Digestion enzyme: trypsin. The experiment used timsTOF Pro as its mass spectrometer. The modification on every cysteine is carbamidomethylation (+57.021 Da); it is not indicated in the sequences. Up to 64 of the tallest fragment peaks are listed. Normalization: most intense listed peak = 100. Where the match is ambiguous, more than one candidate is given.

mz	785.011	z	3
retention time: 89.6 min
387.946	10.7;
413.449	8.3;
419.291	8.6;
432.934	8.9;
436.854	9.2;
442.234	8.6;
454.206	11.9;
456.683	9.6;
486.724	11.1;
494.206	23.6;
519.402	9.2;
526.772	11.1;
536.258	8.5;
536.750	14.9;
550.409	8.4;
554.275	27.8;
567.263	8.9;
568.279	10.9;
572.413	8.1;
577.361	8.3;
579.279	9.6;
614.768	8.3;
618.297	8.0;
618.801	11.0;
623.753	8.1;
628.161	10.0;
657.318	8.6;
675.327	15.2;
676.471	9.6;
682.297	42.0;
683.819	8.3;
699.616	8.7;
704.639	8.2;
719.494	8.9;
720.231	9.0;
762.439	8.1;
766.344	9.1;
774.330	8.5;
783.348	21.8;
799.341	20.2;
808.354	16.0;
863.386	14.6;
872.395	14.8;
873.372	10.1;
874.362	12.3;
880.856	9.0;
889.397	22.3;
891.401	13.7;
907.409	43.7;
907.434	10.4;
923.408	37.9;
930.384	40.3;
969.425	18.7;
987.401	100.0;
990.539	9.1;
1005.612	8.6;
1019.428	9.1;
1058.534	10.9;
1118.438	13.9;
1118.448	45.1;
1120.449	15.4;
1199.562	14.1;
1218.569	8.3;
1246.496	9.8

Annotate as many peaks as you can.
[(567.26, "y5"), (682.30, "y6"), (783.35, "y7"), (930.38, "y8"), (987.40, "y9"), (494.21, "y9++"), (1118.44, "y10"), (1246.50, "y11"), (623.75, "y11++"), (579.28, "b5"), (808.35, "b7"), (907.41, "b8"), (456.68, "y8-H2O++"), (923.41, "y9-CH4SO"), (889.40, "b8-H2O"), (1218.57, "b11-NH3")]

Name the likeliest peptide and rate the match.
TSYNLNDVLSQMGM[Oxidation]TDMFGGR
Assignment confidence: very strong

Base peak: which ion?
The identity of the m/z 987.401 peak is y9: the last 9 residues (GMTDMFGGR), charge 1+.